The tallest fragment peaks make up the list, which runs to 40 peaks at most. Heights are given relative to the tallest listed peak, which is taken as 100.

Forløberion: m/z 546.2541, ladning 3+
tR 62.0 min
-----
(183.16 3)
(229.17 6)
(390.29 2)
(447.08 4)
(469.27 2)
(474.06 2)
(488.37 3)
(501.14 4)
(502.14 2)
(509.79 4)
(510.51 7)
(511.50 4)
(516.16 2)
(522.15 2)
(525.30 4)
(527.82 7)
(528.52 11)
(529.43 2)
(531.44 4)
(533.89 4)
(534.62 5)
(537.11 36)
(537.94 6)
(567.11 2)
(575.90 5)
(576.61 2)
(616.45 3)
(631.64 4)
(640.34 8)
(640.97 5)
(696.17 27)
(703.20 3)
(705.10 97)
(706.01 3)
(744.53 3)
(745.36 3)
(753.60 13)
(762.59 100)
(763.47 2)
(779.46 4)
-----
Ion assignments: {"488.37": "y4", "779.46": "y6", "390.29": "y6^2+", "705.10": "y11^2+", "762.59": "y12^2+", "229.17": "b2", "745.36": "b6", "696.17": "y11-H2O^2+", "753.60": "y12-H2O^2+"}
Peptide matches: {"IDEEEEIYQFHGK": "99%"}
Mods: none
Organism: Saccharomyces cerevisiae
Stretches of unproven order: Y8-Q9, F10-K13

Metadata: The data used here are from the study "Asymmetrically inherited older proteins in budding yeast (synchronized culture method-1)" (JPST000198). The sample comes from Saccharomyces cerevisiae. The sample: material: mother cells; treatment: alpha-factor synchronization; time: one cell cycle after G1 release; fraction: fraction 3. Protease for the digest: trypsin. Data acquired on LTQ Orbitrap. The fragment scans are low resolution (about ±0.5 m/z).